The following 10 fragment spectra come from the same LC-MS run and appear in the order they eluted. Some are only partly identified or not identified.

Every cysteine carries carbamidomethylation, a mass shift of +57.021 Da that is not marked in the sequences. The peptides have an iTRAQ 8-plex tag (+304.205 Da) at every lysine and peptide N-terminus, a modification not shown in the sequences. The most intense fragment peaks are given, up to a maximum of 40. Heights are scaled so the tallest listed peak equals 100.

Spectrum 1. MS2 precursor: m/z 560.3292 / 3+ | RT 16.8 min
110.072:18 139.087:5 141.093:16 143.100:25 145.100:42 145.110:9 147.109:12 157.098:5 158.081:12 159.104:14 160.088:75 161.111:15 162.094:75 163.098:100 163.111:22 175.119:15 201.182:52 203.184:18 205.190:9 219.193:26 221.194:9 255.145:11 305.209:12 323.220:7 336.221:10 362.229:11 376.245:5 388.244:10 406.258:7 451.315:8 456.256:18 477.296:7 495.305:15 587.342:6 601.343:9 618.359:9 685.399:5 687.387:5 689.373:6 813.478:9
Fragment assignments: 175.119: y_1 +R, 456.256: y_4 +PSP, 495.305: y_6++ +TK, 601.343: y_8++ +PD, 406.258: b_1 +T, 477.296: b_2 +A, 689.373: b_4 +PD, 255.145: y_2-NH3, 305.209: tag ion
Top candidate: TAPDTKPSPR via the M+1 peak
Reliability: 85%
Modifications: only the fixed ones
Molecular formula: C59[13C]14H124N20[15N]2O22
Stretches of unproven order: P3-D4, T5-K6, P7-P9

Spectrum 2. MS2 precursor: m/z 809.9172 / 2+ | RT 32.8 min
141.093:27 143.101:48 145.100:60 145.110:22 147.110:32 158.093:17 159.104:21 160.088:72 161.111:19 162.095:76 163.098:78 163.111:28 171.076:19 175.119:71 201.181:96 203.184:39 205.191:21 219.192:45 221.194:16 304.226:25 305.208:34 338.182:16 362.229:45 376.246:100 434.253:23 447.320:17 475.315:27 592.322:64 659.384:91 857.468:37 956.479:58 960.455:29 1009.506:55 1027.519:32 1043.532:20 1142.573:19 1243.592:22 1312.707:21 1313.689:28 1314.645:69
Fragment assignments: 175.119: y_1 +R, 659.384: y_6, 956.479: y_9 +EAD[-18.0106], 1027.519: y_10 +A, 1243.592: y_12 +TD, 376.246: b_1 +A, 592.322: b_3 +TD, 960.455: b_7, 158.093: y_1-NH3, 1009.506: y_10-H2O
Top candidate: ATDAEAD[-18.0106]VASLNR
Reliability: 20%
Alternatives: ATDAE[-18.0106]ADVASLNR (prob. 20%)

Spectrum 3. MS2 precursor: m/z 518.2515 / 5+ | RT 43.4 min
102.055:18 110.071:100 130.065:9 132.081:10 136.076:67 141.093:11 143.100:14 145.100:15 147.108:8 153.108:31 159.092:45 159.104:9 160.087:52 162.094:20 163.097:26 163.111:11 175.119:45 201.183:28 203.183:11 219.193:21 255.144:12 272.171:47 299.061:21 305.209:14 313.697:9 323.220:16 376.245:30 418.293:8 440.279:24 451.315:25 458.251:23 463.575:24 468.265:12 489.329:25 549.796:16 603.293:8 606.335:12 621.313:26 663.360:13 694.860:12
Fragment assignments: 175.119: y_1 +R, 272.171: y_2 +P, 458.251: y_3 +W, 621.313: y_4 +Y, 376.245: b_1 +A, 489.329: b_2 +I, 313.697: b_3++ +H, 694.860: b_9++, 463.575: b_9+++, 255.144: y_2-NH3, 102.055: imm E, 110.071: imm H, 136.076: imm Y, 159.092: imm W, 305.209: tag ion
Top candidate: AIHCPRPHDFEN[+0.9840]GEYWPR via the M+1 peak
Reliability: 50%
Alternatives: AIHCPRPHDFENGEYWPR via the M+2 peak (prob. 40%)

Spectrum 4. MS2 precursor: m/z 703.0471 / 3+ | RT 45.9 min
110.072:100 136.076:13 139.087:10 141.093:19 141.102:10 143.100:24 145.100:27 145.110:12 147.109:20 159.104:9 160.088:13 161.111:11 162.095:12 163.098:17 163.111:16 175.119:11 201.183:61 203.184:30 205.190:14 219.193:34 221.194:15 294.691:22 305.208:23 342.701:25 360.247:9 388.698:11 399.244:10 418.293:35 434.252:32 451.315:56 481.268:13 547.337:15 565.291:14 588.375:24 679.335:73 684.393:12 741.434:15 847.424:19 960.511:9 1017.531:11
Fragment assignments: 451.315: y_1 +K, 588.375: y_2 +H, 294.691: y_2++, 434.252: b_1 +E, 565.291: b_2 +M, 679.335: b_3 +N, 847.424: b_5 +PA, 960.511: b_6 +L, 1017.531: b_7 +G, 110.072: imm H, 305.208: tag ion
Top candidate: EMNPALGIDCLHK via the M+1 peak
Reliability: 99%
Modifications: only the fixed ones
Molecular formula: C77[13C]14H152N24[15N]2O26S2
Stretches of unproven order: P4-A5, I8-L11

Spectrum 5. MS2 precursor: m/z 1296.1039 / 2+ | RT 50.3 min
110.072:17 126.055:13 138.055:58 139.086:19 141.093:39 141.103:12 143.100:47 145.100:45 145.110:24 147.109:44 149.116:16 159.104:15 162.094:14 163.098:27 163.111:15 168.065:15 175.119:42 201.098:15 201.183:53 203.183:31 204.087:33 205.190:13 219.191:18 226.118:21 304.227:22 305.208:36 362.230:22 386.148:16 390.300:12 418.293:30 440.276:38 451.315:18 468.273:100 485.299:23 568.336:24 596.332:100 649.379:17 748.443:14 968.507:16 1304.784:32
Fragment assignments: none
Top candidate: not identified

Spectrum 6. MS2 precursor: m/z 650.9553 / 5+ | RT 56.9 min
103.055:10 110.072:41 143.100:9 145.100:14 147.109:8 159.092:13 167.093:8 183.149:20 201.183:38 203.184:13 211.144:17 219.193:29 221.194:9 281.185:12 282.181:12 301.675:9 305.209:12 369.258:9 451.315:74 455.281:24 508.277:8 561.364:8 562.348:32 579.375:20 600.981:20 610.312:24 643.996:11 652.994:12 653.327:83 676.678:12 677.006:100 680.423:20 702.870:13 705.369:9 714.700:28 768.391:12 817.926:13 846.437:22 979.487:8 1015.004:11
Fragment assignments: 451.315: y_1 +K, 579.375: y_2 +Q, 680.423: y_3 +T, 369.258: b_1++ +K, 455.281: b_3++ +GD, 702.870: b_7++, 768.391: b_8++ +M, 817.926: b_9++ +V, 846.437: b_10++ +G, 610.312: b_11+++ +H, 979.487: b_12++ +E, 653.327: b_12+++, 1015.004: b_13++ +A, 677.006: b_13+++, 714.700: b_14+++ +L, 561.364: y_2-H2O, 562.348: y_2-NH3, 183.149: int(LP-CO), 211.144: int(LP), 282.181: int(ALP), 110.072: imm H, 305.209: tag ion
Top candidate: KGDTFSCMVGHEALPLAFTQK via the M+1 peak
Reliability: 99%
Modifications: only the fixed ones
Molecular formula: C124[13C]21H233N36[15N]3O40S2
Stretches of unproven order: G2-D3, T4-C7, P15-F18

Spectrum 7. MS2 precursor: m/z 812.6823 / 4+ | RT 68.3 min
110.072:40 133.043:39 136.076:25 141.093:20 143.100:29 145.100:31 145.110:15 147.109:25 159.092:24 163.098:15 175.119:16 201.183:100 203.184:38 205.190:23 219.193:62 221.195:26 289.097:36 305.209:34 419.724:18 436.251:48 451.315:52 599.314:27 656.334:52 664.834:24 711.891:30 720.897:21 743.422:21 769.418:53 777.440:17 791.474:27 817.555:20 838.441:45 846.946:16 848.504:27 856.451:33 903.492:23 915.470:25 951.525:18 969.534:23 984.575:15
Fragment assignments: 451.315: y_1 +K, 743.422: y_3 +YE, 915.470: y_5 +GD, 846.946: y_9++, 903.492: y_10++ +L, 436.251: b_1 +M, 599.314: b_2 +Y, 656.334: b_3 +G, 769.418: b_4 +I, 856.451: b_5 +S, 969.534: b_6 +L, 838.441: b_5-H2O, 951.525: b_6-H2O, 133.043: imm C(cam), 136.076: imm Y, 305.209: tag ion
Top candidate: MYGISLCQAILDETKGDYEK via the M+1 peak
Reliability: 99%
Modifications: only the fixed ones
Molecular formula: C122[13C]21H232N33[15N]3O44S2
Stretches of unproven order: C7-I10, D12-K15, G16-D17, Y18-E19

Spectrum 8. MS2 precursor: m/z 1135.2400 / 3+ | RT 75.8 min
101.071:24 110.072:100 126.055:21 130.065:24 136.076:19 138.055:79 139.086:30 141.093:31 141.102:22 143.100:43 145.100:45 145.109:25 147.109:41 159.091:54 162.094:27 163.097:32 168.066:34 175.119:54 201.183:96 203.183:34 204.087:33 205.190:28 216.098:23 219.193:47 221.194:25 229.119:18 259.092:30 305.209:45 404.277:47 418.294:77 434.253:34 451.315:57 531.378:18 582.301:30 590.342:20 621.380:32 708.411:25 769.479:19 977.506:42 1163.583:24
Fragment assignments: 175.119: y_1 +R, 621.380: y_5, 708.411: y_6 +S, 418.294: b_1 +L, 977.506: b_6, 1163.583: b_7 +W, 101.071: imm Q, 110.072: imm H, 159.091: imm W, 305.209: tag ion
Top candidate: LQETSNWLLSQQ[+0.9840]QADGSFQDLSPVIHR via the M+1 peak
Reliability: 10%
Alternatives: LQETSNWLLSQ[+0.9840]QQADGSFQDLSPVIHR via the M+1 peak (prob. 10%); LQETSNWLLSQQQ[+0.9840]ADGSFQDLSPVIHR via the M+1 peak (prob. 10%); LQETSNWLLSQQQADGSFQ[+0.9840]DLSPVIHR via the M+1 peak (prob. 10%)

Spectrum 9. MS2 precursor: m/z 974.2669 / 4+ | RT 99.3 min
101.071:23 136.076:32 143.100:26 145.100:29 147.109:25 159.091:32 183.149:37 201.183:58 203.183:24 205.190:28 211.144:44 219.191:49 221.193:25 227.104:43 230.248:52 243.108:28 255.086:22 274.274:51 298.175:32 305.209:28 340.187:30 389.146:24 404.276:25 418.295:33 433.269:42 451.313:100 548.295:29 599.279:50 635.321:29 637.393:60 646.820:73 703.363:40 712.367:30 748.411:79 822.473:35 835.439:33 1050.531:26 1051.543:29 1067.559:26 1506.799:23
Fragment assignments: 451.313: y_1 +K, 637.393: y_2 +W, 822.473: y_4 +GQ, 1067.559: y_6 +NM, 433.269: b_1 +Q, 548.295: b_2 +D, 635.321: b_3 +S, 748.411: b_4 +L, 835.439: b_5 +S, 1050.531: b_7 +SQ, 1051.543: y_15-H2O++, 298.175: int(PLS), 340.187: int(IPE), 389.146: int(SWD), 599.279: int(PLSWD), 712.367: int(PLSWDI), 101.071: imm Q, 159.091: imm W, 305.209: tag ion
Top candidate: QDSLSSQNQLGVLPLSWDIPELVNMGQWK via the M+3 peak
Reliability: 85%
Modifications: only the fixed ones
Molecular formula: C160[13C]14H276N44[15N]2O52S
Stretches of unproven order: S6-Q7, N8-V23, N24-M25, G26-Q27

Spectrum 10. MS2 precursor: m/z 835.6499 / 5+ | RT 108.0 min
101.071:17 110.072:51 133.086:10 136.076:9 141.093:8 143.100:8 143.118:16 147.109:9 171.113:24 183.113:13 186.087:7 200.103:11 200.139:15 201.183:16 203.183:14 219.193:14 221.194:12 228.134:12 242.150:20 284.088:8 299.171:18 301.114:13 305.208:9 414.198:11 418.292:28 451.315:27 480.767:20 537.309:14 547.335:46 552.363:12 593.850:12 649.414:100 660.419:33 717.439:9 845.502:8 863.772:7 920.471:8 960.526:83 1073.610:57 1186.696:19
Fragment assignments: 451.315: y_1 +K, 552.363: y_2 +T, 649.414: y_3 +P, 863.772: y_19+++, 920.471: y_21+++ +AV, 418.292: b_1 +L, 547.335: b_2 +E, 660.419: b_3 +I, 717.439: b_4 +G, 845.502: b_5 +Q, 960.526: b_6 +D, 1073.610: b_7 +L, 1186.696: b_8 +I, 143.118: int(IG-CO), 171.113: int(IG), 186.087: int(GQ), 200.103: int(AQ), 200.139: int(QV-CO), 228.134: int(QV), 242.150: int(IQ), 299.171: int(IGQ), 301.114: int(GQD), 414.198: int(IGQD), 101.071: imm Q, 110.072: imm H, 136.076: imm Y
Top candidate: LEIGQDLIQVAVAQYADTVRPEFYFNTHPTK via the M+2 peak
Reliability: 80%
Alternatives: LEIGQDLIQVAVAQYADTVRPEFYFN[+0.9840]THPTK via the M+1 peak (prob. 5%)

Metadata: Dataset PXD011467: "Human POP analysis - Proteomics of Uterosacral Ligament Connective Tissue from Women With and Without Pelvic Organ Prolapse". The sample originates from Homo sapiens. Sample details: material: uterosacral ligament connective tissue. The protease here was trypsin. Instrument: Q Exactive.